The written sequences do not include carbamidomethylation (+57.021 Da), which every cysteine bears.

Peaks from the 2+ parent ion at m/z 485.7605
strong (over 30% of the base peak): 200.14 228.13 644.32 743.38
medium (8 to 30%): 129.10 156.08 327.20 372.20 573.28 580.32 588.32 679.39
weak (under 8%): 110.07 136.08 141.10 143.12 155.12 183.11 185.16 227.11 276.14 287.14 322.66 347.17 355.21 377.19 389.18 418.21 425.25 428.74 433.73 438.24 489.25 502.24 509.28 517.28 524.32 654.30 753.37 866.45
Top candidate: NIVAAM(+15.99)KAH
Confidence: 99%
PTMs: oxidation on M6; Molecular formula: C41H71N13O12S; Monoisotopic mass: 969.5066 Da; Intensity explained: 84%; Bond coverage: 8 of 8; Protein match: Flavin reductase (NADPH) (BLVRB, P30043); Residues: 93-101; Organism: Homo sapiens; Order not shown by the fragments: none
Ions assigned:
- 156.08: y_1
- 227.11: y_2
- 355.21: y_3
- 502.24: y_4
- 573.28: y_5
- 287.14: y_5^2
- 644.32: y_6
- 322.66: y_6^2
- 743.38: y_7
- 372.20: y_7^2
- 428.74: y_8^2
- 228.13: b_2
- 327.20: b_3
- 438.24: y_4-CH4SO
- 509.28: y_5-CH4SO
- 580.32: y_6-CH4SO
- 679.39: y_7-CH4SO
- 200.14: a_2
- 276.14: int M(+15.99)K
- 347.17: int AM(+15.99)K
- 389.18: int VAAM(+15.99)
- 418.21: int AAM(+15.99)K
- 110.07: imm H

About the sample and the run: Sample origin: Homo sapiens. For these spectra the fragmentation method was HCD.